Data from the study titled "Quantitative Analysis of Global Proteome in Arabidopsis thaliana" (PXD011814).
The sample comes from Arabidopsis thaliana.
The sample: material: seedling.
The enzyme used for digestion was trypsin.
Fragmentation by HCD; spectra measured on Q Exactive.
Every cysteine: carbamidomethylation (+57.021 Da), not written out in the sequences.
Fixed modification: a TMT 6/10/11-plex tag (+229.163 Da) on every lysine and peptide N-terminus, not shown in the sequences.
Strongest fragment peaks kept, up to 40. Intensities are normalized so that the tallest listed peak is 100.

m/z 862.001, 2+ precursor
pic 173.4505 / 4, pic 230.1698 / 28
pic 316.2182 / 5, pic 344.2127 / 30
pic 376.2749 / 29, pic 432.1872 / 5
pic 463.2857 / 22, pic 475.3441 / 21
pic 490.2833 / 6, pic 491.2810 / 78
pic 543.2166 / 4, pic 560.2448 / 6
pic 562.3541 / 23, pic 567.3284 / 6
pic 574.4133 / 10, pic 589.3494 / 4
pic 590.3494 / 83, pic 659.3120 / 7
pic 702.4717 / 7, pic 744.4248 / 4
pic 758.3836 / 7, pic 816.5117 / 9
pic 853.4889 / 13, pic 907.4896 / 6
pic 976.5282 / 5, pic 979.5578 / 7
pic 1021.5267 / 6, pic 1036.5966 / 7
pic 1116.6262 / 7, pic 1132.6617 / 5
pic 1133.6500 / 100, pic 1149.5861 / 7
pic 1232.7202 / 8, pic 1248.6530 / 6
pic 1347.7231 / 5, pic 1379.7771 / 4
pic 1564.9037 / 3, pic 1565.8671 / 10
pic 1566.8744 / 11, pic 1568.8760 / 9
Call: NFVPGYNQVVK (prob. 0.99)
PTMs: only the fixed ones
Molecular formula: C75[13C]8H129N17[15N]2O20
Calculated mass: 1721.9870 Da
Intensity explained: 88%
Backbone bonds with an ion: 10 of 10
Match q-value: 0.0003
Observed mass: 1721.987 Da
Order not fixed by the main ion series: none
Peak identities: 376.2749 y1, 475.3441 y2, 574.4133 y3, 702.4717 y4, 816.5117 y5, 1036.5966 y7, 1133.6500 y8, 567.3284 y8++, 1232.7202 y9, 1379.7771 y10, 344.2127 b1, 491.2810 b2, 590.3494 b3, 744.4248 b5, 907.4896 b6, 1021.5267 b7, 1149.5861 b8, 1248.6530 b9, 1347.7231 b10, 1116.6262 y8-NH3, 316.2182 a1, 463.2857 a2, 562.3541 a3, 853.4889 parent-NH3++, 432.1872 int. PGYN, 560.2448 int. PGYNQ, 659.3120 int. PGYNQV, 230.1698 whole tag